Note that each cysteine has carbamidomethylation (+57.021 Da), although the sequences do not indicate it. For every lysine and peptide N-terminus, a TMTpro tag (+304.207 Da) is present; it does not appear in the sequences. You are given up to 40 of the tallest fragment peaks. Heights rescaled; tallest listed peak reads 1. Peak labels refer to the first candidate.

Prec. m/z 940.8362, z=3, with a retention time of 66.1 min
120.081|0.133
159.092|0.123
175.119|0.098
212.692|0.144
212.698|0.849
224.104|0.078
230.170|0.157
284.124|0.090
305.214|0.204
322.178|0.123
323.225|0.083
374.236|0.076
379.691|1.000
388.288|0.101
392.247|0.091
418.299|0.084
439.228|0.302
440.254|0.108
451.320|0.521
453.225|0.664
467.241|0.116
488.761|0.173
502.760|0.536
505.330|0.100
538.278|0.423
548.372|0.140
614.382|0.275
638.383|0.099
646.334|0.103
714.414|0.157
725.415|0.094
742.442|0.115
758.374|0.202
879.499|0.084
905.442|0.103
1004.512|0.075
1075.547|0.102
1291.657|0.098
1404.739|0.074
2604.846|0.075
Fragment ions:
451.320: y1+
614.382: y2+
742.442: y3+
879.499: y4+
440.254: y4++
1291.657: y8+
646.334: y8++
1404.739: y9+
392.247: b1+
322.178: b3++
758.374: b4+
379.691: b4++
905.442: b5+
453.225: b5++
1004.512: b6+
502.760: b6++
1075.547: b7+
538.278: b7++
725.415: y3-NH3+
284.124: internal PEG
120.081: imm(F)
305.214: whole tag
Interpretation: SHNDFVAILDLPEGEHQYK (prob. 99%)
Theoretical neutral mass: 2819.4739 Da; Share of listed intensity explained: 64%; Cleavages seen: 12 of 18; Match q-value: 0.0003; Protein match: 5'-AMP-activated protein kinase subunit beta-2 (Prkab2, Q9QZH4); Position in protein: 107-125; Precursor neutral mass: 2819.487 Da; Residues the ladder does not order: H2-N3, I8-D10, P12-E15

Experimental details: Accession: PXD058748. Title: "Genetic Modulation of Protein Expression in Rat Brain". Sample: Rattus norvegicus. Experimental condition: material: whole brain. The digesting enzyme was trypsin. Fragmentation by HCD; spectra measured on Orbitrap Fusion.